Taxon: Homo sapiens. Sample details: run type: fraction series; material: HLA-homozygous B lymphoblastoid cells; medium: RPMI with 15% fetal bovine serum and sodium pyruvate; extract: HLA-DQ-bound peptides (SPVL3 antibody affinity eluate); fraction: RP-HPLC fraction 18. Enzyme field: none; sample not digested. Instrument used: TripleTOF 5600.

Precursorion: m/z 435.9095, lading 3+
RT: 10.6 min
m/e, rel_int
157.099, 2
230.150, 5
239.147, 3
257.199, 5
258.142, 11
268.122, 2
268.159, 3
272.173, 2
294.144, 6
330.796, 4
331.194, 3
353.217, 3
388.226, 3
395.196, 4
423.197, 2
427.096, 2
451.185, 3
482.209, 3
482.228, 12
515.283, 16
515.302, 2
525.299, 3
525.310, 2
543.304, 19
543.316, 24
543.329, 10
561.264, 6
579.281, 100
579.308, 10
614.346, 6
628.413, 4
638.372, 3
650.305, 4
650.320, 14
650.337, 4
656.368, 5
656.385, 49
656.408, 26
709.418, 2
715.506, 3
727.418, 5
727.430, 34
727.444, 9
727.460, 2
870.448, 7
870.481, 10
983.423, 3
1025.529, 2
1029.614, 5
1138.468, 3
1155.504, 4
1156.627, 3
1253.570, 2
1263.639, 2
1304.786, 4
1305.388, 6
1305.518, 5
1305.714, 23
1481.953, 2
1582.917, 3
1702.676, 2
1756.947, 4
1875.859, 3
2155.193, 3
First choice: KEITALAPSTM(ox)K
Chance of being right: 0.99
Monoisotopic mass: 1304.7010 Da
Share of listed intensity explained: 54%
Bonds covered: 7 of 11
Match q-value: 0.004
Measured neutral mass: 1304.707 Da
Residues whose order the peaks leave open: K1-E2, I3-A5, M11-K12
Annotated peaks: 230.150 (a2), 258.142 (b2), 294.144 (y2), 353.217 (b3-H2O), 395.196 (y3), 482.228 (y4), 515.283 (y5-CH4SO), 525.299 (b5-H2O), 543.316 (b5), 561.264 (y5-H2O), 579.281 (y5), 650.320 (y6), 656.408 (b6), 709.418 (b7-H2O), 727.430 (b7), 1305.714 (p)